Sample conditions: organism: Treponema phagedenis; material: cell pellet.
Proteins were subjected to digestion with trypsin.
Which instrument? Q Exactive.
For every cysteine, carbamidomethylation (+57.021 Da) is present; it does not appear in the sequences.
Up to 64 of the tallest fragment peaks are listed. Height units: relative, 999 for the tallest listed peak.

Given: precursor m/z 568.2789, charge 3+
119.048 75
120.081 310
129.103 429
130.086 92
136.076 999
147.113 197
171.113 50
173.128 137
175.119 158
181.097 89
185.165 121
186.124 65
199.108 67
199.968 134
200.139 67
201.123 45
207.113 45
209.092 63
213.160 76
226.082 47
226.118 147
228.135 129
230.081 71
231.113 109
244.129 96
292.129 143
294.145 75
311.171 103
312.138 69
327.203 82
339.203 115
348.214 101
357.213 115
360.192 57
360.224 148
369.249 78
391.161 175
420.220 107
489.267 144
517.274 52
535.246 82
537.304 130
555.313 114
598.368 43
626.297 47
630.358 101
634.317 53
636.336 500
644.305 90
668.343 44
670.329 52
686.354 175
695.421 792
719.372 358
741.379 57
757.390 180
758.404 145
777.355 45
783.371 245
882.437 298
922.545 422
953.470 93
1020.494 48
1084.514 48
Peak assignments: 147.113 [y1 +K]; 360.224 [y3 +NV]; 489.267 [y4 +E]; 636.336 [y5 +F]; 783.371 [y6 +M[Oxidation]]; 244.129 [b2 +DK]; 357.213 [b3 +L]; 555.313 [b5 +PT]; 686.354 [b6 +M]; 757.390 [b7 +A]; 129.103 [y1-H2O]; 130.086 [y1-NH3]; 719.372 [y6-CH4SO]; 882.437 [y7-CH4SO]; 953.470 [y8-CH4SO]; 1084.514 [y9-CH4SO]; 226.118 [b2-H2O]; 339.203 [b3-H2O]; 537.304 [b5-H2O]; 668.343 [b6-H2O]; 391.161 [internal-FEN]; 120.081 [Imm-F]; 136.076 [Imm-Y]
Suggested sequence: DKLPTMAYM[Oxidation]FENVK
How sure: 99%
PTMs: oxidation on M9
Elemental formula: C76H119N17O23S2
Calculated mass: 1701.8106 Da
Error: +2.5 ppm
Share of listed intensity explained: 54%
Bonds covered: 10 of 13
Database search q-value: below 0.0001
Protein: Lipoprotein (FUT82_15535, A0AAE6IW82)
Observed mass: 1701.815 Da